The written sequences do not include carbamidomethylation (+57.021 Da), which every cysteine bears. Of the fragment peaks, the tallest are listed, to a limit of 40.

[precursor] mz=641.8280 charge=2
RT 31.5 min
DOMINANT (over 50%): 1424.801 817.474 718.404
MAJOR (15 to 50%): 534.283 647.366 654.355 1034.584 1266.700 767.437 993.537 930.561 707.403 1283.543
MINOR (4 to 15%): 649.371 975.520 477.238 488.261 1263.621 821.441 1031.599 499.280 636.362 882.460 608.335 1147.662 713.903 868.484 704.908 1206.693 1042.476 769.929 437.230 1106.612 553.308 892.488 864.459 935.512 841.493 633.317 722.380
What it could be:
* GLDETLTLVNHA | probable
Mods: none
Formula: C55H91N15O20
Calculated mass: 1281.6565 Da
Share of listed intensity explained: 10%
Cleavages seen: 4 of 11
From protein: Putative peptidase domain-containing protein (PDIGIT_LOCUS2863, A0A9W4U5V0)
Protein positions: 70-81
Taxon: Periconia digitata
Observed mass: 1281.641 Da
Assigned peaks:
553.308: y5
654.355: y6
767.437: y7
868.484: y8
633.317: prec-17^2

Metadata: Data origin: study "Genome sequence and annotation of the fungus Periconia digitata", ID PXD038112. The biological material was derived from Periconia digitata. Experimental condition: strain: Y3 (CNCM I-4278); material: mycelium. Proteolytic enzyme: trypsin. Instrument | timsTOF Pro.